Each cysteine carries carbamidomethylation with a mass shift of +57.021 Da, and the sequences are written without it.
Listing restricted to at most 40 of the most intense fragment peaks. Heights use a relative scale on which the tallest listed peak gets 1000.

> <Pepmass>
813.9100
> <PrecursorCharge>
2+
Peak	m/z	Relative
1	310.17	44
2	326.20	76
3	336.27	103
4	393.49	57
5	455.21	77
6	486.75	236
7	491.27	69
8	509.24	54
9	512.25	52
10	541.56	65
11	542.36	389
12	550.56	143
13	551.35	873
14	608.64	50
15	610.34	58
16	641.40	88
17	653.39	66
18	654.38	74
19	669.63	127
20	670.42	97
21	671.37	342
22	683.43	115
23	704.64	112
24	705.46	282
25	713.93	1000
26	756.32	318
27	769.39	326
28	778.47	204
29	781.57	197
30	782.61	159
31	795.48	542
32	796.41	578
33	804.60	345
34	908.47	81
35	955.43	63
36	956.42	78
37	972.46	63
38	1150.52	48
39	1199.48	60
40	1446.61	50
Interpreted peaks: y4 542.36; y5 +E 671.37; y8 +GED 972.46; y8++ 486.75; y9++ +E 551.35; y10++ +D 608.64; y12++ +PL 713.93; b9 956.42; b13 1446.61; y2-NH3 326.20; y5-H2O 653.39; y5-NH3 654.38; y6-NH3 769.39; y8-NH3 955.43; y10-NH3 1199.48; b4-H2O 393.49; b5-NH3 509.24; p-H2O++ 804.60
Rank 1: SIPLDEGEDEAQR(+6.02)R(+6.02) [99%]
Mods: a heavy SILAC label on R13 and a heavy SILAC label on R14 | Molecular formula: C53[13C]12H107N21O27 | Monoisotopic mass: 1625.8048 Da | Precursor mass error: +0.4 ppm | Matched intensity: 54% | Measured neutral mass: 1625.805 Da | Order not shown by the fragments: S1-I2, P3-L4, G7-D9, A11-R13

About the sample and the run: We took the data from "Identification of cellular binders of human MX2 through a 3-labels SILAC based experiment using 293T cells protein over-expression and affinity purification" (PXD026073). Sample: Homo sapiens. Experimental condition: strain: 293T; material: cell lysate; extract: streptavidin affinity purification. The peptides come from proteins digested with trypsin. Measured on LTQ Orbitrap Velos. Fragments were measured at unit resolution, so match them within 0.5 m/z.